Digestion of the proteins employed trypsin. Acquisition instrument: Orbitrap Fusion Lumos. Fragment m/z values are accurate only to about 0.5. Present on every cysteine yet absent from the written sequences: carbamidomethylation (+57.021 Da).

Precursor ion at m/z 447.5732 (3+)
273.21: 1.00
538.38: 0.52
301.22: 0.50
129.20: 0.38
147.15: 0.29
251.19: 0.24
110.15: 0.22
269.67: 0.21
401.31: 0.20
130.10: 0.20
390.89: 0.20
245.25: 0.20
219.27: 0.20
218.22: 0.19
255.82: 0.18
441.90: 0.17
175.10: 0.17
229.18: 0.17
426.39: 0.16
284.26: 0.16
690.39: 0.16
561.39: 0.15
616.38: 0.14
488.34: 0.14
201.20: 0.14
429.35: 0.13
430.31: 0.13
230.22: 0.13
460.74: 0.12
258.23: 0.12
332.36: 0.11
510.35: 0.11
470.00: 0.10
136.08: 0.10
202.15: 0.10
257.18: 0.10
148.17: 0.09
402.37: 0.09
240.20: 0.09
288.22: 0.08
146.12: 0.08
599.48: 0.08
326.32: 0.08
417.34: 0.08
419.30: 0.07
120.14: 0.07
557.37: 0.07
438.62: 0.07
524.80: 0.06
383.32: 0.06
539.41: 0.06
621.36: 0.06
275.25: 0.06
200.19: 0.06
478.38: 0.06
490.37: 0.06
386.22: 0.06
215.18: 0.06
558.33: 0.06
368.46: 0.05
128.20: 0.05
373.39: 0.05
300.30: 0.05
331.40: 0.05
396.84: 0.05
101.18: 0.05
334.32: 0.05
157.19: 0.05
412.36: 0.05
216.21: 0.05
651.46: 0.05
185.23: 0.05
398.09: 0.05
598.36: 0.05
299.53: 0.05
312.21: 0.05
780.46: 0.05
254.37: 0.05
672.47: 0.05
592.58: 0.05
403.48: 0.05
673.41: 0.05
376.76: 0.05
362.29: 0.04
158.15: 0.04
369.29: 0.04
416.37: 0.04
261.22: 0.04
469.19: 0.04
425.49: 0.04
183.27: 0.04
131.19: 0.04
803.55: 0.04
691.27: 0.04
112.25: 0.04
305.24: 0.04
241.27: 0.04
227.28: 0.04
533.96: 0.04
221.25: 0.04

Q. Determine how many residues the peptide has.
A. Peptide length = 11 residues.

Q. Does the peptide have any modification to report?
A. Modifications to report: none.

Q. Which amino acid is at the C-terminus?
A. Lysine (K).

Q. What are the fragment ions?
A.
m/z 147.15: y(1) +K
m/z 275.25: y(2) +Q
m/z 490.37: y(4) +SQ
m/z 561.39: y(5) +A
m/z 690.39: y(6) +E
m/z 803.55: y(7) +I
m/z 401.31: b(3) +RPF
m/z 201.20: b(3) 2+
m/z 538.38: b(4) +H
m/z 269.67: b(4) 2+
m/z 651.46: b(5) +I
m/z 780.46: b(6) +E
m/z 390.89: b(6) 2+
m/z 426.39: b(7) 2+ +A
m/z 470.00: b(8) 2+ +S
m/z 257.18: y(2)-H2O
m/z 258.23: y(2)-NH3
m/z 383.32: b(3)-H2O
m/z 510.35: a(4)
m/z 129.20: a(1) or y(1)-H2O
m/z 441.90: precursor-H2O 3+
m/z 110.15: immonium H
m/z 120.14: immonium F
m/z 539.41: b(4) isotope
m/z 691.27: y(6) isotope

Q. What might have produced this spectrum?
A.
#1 RPFHIEASQQK [99%]

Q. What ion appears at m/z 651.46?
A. The ion b(5) gives the peak at m/z 651.46; it corresponds to the first 5 residues (RPFHI), charge 1+.